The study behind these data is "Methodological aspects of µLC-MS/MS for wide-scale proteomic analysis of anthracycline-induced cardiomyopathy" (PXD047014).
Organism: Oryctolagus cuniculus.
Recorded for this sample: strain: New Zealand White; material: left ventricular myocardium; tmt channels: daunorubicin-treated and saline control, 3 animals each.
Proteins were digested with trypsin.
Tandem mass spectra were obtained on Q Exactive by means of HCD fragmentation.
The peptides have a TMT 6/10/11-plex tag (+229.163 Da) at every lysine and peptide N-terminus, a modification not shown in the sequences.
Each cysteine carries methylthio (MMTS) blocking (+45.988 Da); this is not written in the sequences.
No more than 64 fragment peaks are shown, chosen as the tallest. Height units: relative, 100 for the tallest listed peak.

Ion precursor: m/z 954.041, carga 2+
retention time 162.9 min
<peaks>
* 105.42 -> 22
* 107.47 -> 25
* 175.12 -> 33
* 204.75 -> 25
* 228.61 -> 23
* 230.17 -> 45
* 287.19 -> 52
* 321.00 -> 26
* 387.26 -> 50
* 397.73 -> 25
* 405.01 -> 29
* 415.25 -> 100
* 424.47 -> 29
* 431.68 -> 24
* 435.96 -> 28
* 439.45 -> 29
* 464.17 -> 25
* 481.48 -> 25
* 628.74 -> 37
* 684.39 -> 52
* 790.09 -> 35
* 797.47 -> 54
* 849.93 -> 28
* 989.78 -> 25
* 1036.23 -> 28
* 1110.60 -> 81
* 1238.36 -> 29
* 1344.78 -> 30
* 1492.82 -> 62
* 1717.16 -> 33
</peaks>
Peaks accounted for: 175.12 (y1), 1110.60 (y10), 1492.82 (y14), 287.19 (b1), 415.25 (b2), 684.39 (b5), 797.47 (b6), 387.26 (a2), 230.17 (cleaved tag)
Assignment: GQPATLPPPAQVQAFR (fairly high, 90%)
Monoisotopic mass: 1906.0628 Da
Bond coverage: 5 of 15
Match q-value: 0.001
Protein: Myomesin-3 (MYOM3, G1SRL1)
Position in protein: 598-613
Organism: Oryctolagus cuniculus
Measured neutral mass: 1906.067 Da